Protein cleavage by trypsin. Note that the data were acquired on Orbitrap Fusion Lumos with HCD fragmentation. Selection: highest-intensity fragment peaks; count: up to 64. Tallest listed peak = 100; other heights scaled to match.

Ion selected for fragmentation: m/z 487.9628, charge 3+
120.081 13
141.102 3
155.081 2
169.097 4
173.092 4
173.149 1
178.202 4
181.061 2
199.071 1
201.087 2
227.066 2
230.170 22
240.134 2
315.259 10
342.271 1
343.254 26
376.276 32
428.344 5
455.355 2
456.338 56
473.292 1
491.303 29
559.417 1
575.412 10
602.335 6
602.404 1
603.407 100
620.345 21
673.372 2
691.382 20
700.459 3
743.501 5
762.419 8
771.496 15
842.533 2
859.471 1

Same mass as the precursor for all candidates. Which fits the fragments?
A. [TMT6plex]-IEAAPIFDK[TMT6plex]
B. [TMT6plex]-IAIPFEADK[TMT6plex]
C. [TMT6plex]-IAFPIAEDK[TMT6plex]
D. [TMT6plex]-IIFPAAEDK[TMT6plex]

D, [TMT6plex]-IIFPAAEDK[TMT6plex]. Counting the matched b and y ions gives 3 for A, 5 for B, 7 for C and 12 for D.

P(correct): 99%
Fragment ions:
y1: 376.276
y2: 491.303
y3: 620.345
y4: 691.382
y5: 762.419
y6: 859.471
b1: 343.254
b2: 456.338
b3: 603.407
b4: 700.459
b5: 771.496
b6: 842.533
y2-H2O: 473.292
y3-H2O: 602.335
y4-H2O: 673.372
a1: 315.259
a2: 428.344
a3: 575.412
a5: 743.501
internal-PA-CO: 141.102
internal-PA: 169.097
internal-AE-CO: 173.092
internal-AE: 201.087
internal-PAA: 240.134
imm(F): 120.081
whole tag: 230.170